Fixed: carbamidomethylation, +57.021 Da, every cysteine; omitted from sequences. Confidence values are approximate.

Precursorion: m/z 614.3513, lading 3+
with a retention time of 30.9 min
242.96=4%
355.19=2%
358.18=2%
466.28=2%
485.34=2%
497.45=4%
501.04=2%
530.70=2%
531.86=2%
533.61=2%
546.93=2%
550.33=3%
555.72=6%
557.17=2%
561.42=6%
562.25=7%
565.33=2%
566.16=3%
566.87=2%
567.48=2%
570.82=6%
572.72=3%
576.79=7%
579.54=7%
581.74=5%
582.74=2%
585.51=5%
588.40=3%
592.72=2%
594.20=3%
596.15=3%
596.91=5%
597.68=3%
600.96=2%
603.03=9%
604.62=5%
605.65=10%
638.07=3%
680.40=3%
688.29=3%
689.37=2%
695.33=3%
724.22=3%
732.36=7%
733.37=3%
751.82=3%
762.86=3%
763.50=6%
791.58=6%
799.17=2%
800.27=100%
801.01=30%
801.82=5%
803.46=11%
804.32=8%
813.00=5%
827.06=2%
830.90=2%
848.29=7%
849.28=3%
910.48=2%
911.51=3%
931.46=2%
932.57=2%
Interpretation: GGKPLNLTEKAESQAVAK
Match confidence: very strong
PTMs: none
Elemental formula: C79H137N23O27
Matched intensity: 39%
Order taken from the database: G1-K3, P4-L7, T8-E9, K10-A11, S13-K18
Labelled peaks:
- b3, 242.96
- y6, 603.03
- b7, 680.40
- y7, 732.36
- y7 M+1, 733.37
- y15 2+, 800.27
- y8 or b16-H2O 2+, 803.46
- b9, 910.48
- y9, 931.46

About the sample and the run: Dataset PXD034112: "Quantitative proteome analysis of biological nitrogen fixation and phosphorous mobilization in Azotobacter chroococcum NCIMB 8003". Conditions of this sample: organism: Azotobacter chroococcum; strain: NCIMB 8003; material: cells. Proteins were digested with trypsin. Which instrument and fragmentation? Orbitrap Fusion and CID. The fragment scans are low resolution (about ±0.5 m/z).